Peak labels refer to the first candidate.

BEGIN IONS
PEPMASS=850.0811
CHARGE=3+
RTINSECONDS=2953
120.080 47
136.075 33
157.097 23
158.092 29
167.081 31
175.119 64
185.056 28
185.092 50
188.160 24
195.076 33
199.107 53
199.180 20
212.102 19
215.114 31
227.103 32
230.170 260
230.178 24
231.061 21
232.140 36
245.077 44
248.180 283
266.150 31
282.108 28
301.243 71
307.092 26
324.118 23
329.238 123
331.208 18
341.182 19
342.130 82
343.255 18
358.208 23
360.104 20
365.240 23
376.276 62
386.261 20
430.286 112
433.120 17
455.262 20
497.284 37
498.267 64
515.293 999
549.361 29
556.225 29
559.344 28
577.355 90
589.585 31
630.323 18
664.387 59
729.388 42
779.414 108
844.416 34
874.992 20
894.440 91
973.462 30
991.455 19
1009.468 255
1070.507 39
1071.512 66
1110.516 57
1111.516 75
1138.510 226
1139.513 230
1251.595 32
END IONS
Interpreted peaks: 175.119 -> y(1) +R | 232.140 -> y(2) +G | 331.208 -> y(3) +V | 515.293 -> y(5) +PS | 630.323 -> y(6) +D | 729.388 -> y(7) +V | 844.416 -> y(8) +D | 973.462 -> y(9) +E | 1070.507 -> y(10) +P | 329.238 -> b(1) +[+229.1629]-V | 430.286 -> b(2) +T | 577.355 -> b(3) +F | 664.387 -> b(4) +S | 779.414 -> b(5) +D | 894.440 -> b(6) +D | 1009.468 -> b(7) +D | 1138.510 -> b(8) +E | 1251.595 -> b(9) +I | 158.092 -> y(1)-NH3 | 215.114 -> y(2)-NH3 | 497.284 -> y(5)-H2O | 498.267 -> y(5)-NH3 | 559.344 -> b(3)-H2O | 991.455 -> b(7)-H2O | 301.243 -> a(1) | 549.361 -> a(3) | 1110.516 -> a(8) | 157.097 -> internal-VG | 167.081 -> internal-PS-H2O | 185.092 -> internal-PS | 199.107 -> internal-PE-CO | 212.102 -> internal-NP | 227.103 -> internal-PE | 231.061 -> internal-DD | 245.077 -> internal-DE | 324.118 -> internal-PED-H2O | 341.182 -> internal-PSVG | 342.130 -> internal-PED | 360.104 -> internal-DDE | 433.120 -> internal-SDDD | 556.225 -> internal-PEDVD | 120.080 -> imm(F) | 230.170 -> intact tag | 1111.516 -> a(8) iso1 | 1139.513 -> b(8) iso1
Interpretation: [+229.1629]-VTFSDDDEIINPEDVDPSVGR (prob. 99%)
PTMs: a TMT 6/10/11-plex tag on the N-terminus; Formula: C106[13C]4H171N26[15N]O42; Precursor error: +1.4 ppm; Share of listed intensity explained: 82%; Cleavages seen: 18 of 20; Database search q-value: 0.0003; Source protein: Nuclear inhibitor of protein phosphatase 1 (Ppp1r8, A0A0G2JWS4); Location: 201-221; Species: Rattus norvegicus; Residues the ladder does not order: I10-N11, P17-S18

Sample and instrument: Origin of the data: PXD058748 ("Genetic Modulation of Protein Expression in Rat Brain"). In terms of species, the sample is from Rattus norvegicus. Sample details: material: whole brain. The protease here was trypsin. Run on Orbitrap Fusion, fragmented with HCD.